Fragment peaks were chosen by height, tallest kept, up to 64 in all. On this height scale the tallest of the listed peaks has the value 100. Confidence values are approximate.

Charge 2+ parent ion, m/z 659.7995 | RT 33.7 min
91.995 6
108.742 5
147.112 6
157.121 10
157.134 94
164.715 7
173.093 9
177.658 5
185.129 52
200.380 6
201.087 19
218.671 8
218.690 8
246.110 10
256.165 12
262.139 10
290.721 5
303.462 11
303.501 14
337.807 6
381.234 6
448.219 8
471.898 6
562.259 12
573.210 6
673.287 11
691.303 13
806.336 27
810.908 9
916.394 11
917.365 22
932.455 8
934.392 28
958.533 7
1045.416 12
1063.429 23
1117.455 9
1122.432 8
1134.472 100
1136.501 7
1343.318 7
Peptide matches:
1. AIAEQDENWDK | firm
Modified residues: none | Molecular formula: C56H83N15O22 | Calculated monoisotopic mass: 1317.5837 Da | Mass error: +0.6 ppm | Explained intensity: 73% | Order not shown by the fragments: A1-I2
Matched peaks: {"147.11": "y(1)", "157.13": "a(2)", "173.09": "internal AE-CO", "185.13": "b(2)", "201.09": "internal AE", "256.17": "b(3)", "262.14": "y(2)", "448.22": "y(3)", "562.26": "y(4)", "673.29": "y(5)-H2O", "691.30": "y(5)", "806.34": "y(6)", "917.37": "y(7)-NH3", "934.39": "y(7)", "1045.42": "y(8)-H2O", "1063.43": "y(8)", "1117.46": "y(9)-NH3", "1134.47": "y(9)"}

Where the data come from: The sample was obtained from Drosophila melanogaster. Recorded for this sample: material: cultured cells; medium: Schneider's Drosophila medium; time: 48 h. Protein digestion was performed with trypsin. MS instrument: Q Exactive HF | fragmentation: HCD.